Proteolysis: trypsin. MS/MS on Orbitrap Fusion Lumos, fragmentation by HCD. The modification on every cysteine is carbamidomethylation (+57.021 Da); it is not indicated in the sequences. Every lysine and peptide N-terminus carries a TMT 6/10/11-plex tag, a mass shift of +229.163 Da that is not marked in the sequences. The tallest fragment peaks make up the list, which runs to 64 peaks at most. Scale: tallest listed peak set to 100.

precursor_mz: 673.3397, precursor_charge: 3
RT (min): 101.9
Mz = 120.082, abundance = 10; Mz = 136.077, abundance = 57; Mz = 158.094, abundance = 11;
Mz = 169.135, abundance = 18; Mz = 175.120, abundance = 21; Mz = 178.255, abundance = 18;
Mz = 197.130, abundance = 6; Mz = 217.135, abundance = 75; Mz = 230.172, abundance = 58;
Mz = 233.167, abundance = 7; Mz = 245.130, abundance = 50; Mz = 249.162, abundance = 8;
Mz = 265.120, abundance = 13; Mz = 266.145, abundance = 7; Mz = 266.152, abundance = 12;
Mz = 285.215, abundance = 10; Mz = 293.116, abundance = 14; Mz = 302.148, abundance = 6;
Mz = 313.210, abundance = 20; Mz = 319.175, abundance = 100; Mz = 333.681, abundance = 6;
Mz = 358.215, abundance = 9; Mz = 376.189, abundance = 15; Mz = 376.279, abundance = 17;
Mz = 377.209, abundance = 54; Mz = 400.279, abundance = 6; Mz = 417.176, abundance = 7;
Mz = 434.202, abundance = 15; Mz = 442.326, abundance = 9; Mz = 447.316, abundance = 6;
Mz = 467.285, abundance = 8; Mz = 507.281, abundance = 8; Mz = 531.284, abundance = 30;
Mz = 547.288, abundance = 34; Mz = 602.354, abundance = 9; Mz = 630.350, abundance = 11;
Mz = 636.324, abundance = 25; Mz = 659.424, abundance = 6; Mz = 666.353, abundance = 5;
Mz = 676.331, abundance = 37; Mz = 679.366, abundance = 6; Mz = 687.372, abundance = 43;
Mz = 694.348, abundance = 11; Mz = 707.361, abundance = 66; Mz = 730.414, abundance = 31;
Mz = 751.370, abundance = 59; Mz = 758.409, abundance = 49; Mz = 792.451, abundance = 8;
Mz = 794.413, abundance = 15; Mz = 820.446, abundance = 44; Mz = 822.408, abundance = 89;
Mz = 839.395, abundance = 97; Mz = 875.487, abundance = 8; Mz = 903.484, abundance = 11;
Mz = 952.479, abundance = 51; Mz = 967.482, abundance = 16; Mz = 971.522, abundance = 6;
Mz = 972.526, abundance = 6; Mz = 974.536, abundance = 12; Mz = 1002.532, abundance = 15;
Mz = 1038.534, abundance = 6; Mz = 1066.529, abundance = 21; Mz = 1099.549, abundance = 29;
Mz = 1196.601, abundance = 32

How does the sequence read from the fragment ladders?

The 3+ precursor ion, m/z 673.3397, has neutral mass 2016.997 Da.

The y-ion series, read from the C-terminus, with a start of 19.018 (water plus a proton):
y1 175.120: +156.102 = R
y3 319.175: +144.055 = a gap that fits G + S (order open)
y4 434.202: +115.027 = D
y5 547.288: +113.086 = L/I
y6 676.331: +129.043 = E
y7 839.395: +163.064 = Y
y8 952.479: +113.084 = L/I
y9 1099.549: +147.070 = F
y10 1196.601: +97.052 = P
The gap from the last y ion to the whole peptide (MH+) is 821.40, which corresponds to an open gap

b ladder (N-terminus first), start = proton (1.007):
b1 377.209: +376.202 = M(+15.99) with the terminal +229.16
b3 531.284: +154.075 = a gap that fits G + P (order open)
b4 694.348: +163.064 = Y
b5 751.370: +57.022 = G
b6 822.408: +71.038 = A
b8 1066.529: +244.121 = a gap that fits F + P, or L/I + M (order open)

Together the steps give M[Oxidation]<gap 154.075>YGAPFLYELD<gap 144.055>R, with each open stretch written as its mass. L stands for leucine or isoleucine, which have the same mass.

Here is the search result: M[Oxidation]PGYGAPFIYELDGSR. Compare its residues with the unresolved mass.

The gap of 154.075 is PG, calculated 154.074.
The gap of 144.055 is GS, calculated 144.053.
Peptide mass: 2016.982 Da (calculated).

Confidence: 95%
Peak assignments: 120.082: imm F, 136.077: imm Y, 158.094: y1-NH3+, 175.120: y1+, 217.135: internal PF-CO, 230.172: cleaved tag, 245.130: internal PF, 265.120: internal YE-CO, 293.116: internal YE, 302.148: y3-NH3+, 319.175: y3+, 358.215: internal PFI, 377.209: b1+, 417.176: y4-NH3+, 434.202: y4+, 467.285: b3-CH4SO+, 531.284: b3+, 547.288: y5+, 630.350: b4-CH4SO+, 666.353: a4+, 676.331: y6+, 687.372: b5-CH4SO+, 694.348: b4+, 751.370: b5+, 758.409: b6-CH4SO+, 794.413: a6+, 822.408: b6+, 839.395: y7+, 952.479: y8+, 1002.532: b8-CH4SO+, 1038.534: a8+, 1066.529: b8+, 1099.549: y9+, 1196.601: y10+